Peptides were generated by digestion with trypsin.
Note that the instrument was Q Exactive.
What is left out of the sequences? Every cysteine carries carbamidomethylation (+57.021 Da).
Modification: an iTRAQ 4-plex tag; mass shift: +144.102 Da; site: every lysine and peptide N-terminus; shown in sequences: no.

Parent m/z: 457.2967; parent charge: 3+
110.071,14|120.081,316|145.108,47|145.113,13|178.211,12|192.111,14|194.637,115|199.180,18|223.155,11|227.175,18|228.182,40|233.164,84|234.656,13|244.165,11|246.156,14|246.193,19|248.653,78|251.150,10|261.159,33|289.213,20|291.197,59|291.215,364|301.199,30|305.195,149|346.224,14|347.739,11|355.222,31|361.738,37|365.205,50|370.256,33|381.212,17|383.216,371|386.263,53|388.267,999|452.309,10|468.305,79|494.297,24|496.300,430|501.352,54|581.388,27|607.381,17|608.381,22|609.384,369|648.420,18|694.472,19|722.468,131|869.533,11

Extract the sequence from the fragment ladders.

With m/z 457.2967 and charge 3+, the precursor has a neutral mass of 1368.868 Da.

Start at 19.018 (water plus a proton) and follow the y series from the C-terminus:
y1 291.215: +272.197 = K(+144.10)
y2 388.267: +97.052 = P
y3 501.352: +113.085 = L/I
y4 648.420: +147.068 = F
The whole peptide (MH+) lies 721.46 above the last y ion, matching a gap, left open

In the b series, reading runs from the N-terminus and begins at a proton (1.007):
b1 246.156: +245.149 = T with the terminal +144.10
b2 383.216: +137.060 = H
b3 496.300: +113.084 = L/I
b4 609.384: +113.084 = L/I
b5 722.468: +113.084 = L/I
b6 869.533: +147.065 = F
Last b -> MH+ - H2O (whole peptide): 482.33 = a gap, left open

The matching sequence is THILLFLPK, which has a calculated mass of 1368.874 Da. The mass differences alone cannot distinguish L from I.

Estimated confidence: 0.99
Fragment matches: 388.267 y2+; 496.300 b3+; 383.216 b2+; 609.384 b4+; 291.215 y1+; 120.081 imm. F; 305.195 b4++; 722.468 b5+; 194.637 y2++; 233.164 internal LF-CO; 468.305 a3+; 248.653 b3++; 501.352 y3+; 365.205 b2-H2O+; 145.108 intact tag; 361.738 b5++; 261.159 internal LF; 370.256 y2-H2O+; 355.222 a2+; 581.388 a4+; 694.472 a5+; 648.420 y4+; 227.175 internal IL; 199.180 internal IL-CO; 192.111 b2++; 246.156 b1+; 110.071 imm. H; 223.155 internal HI-CO; 869.533 b6+; 251.150 internal HI